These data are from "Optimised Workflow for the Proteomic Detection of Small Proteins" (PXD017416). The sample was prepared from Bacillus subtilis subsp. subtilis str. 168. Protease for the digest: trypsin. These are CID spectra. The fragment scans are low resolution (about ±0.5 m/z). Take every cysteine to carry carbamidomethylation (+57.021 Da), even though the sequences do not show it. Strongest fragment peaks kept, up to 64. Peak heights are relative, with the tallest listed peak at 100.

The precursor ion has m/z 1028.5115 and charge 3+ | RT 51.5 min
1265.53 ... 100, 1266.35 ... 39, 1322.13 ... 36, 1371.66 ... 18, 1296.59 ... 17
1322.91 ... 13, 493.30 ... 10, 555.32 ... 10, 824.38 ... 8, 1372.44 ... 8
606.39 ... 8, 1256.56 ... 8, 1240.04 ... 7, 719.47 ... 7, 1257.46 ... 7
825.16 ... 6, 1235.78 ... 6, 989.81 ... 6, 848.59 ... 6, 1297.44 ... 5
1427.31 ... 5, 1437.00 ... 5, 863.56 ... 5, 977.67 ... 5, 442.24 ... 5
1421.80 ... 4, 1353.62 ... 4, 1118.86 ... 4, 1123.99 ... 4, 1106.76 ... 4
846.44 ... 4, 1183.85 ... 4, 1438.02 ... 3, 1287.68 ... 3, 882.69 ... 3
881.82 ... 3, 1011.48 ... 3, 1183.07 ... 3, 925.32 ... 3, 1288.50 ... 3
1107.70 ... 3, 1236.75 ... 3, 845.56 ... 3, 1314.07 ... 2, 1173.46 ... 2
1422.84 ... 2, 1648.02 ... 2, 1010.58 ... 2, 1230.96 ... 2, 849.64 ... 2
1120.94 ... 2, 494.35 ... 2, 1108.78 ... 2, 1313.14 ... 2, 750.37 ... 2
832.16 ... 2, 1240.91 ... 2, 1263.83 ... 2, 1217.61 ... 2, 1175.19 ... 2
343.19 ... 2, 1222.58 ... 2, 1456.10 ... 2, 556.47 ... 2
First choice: GGDIVLPSVKIENNPEGEEEEELINFGR
Estimated probability: 99%
Monoisotopic mass: 3082.5095 Da
Error: +1.0 ppm
Explained intensity: 63%
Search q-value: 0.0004
Protein match: Probable flavodoxin 2 (ykuP, O34589)
Location: 114-141
Protein's organism: Bacillus subtilis
Peak annotations:
1265.53 ... 100 y22++, 1266.35 ... 39 none, 1322.13 ... 36 y23++, 1371.66 ... 18 y24++, 1296.59 ... 17 b24++
1322.91 ... 13 none, 493.30 ... 10 y4, 555.32 ... 10 b6, 824.38 ... 8 y14++, 1372.44 ... 8 none
606.39 ... 8 y5, 1256.56 ... 8 none, 1240.04 ... 7 none, 719.47 ... 7 y6, 1257.46 ... 7 none
825.16 ... 6 none, 1235.78 ... 6 y10, 989.81 ... 6 b19++, 848.59 ... 6 y7, 1297.44 ... 5 none
1427.31 ... 5 none, 1437.00 ... 5 b14, 863.56 ... 5 none, 977.67 ... 5 y8, 442.24 ... 5 b5
1421.80 ... 4 y12, 1353.62 ... 4 none, 1118.86 ... 4 b21++, 1123.99 ... 4 none, 1106.76 ... 4 y9
846.44 ... 4 none, 1183.85 ... 4 none, 1438.02 ... 3 b14 13C, 1287.68 ... 3 none, 882.69 ... 3 none
881.82 ... 3 none, 1011.48 ... 3 none, 1183.07 ... 3 b22++, 925.32 ... 3 b18++, 1288.50 ... 3 none
1107.70 ... 3 y9 13C, 1236.75 ... 3 y10 13C, 845.56 ... 3 none, 1314.07 ... 2 none, 1173.46 ... 2 none
1422.84 ... 2 y12 13C, 1648.02 ... 2 y14, 1010.58 ... 2 none, 1230.96 ... 2 none, 849.64 ... 2 y7 13C
1120.94 ... 2 none, 494.35 ... 2 y4 13C, 1108.78 ... 2 none, 1313.14 ... 2 none, 750.37 ... 2 none
832.16 ... 2 b16++, 1240.91 ... 2 none, 1263.83 ... 2 none, 1217.61 ... 2 none, 1175.19 ... 2 none
343.19 ... 2 b4, 1222.58 ... 2 none, 1456.10 ... 2 none, 556.47 ... 2 b6 13C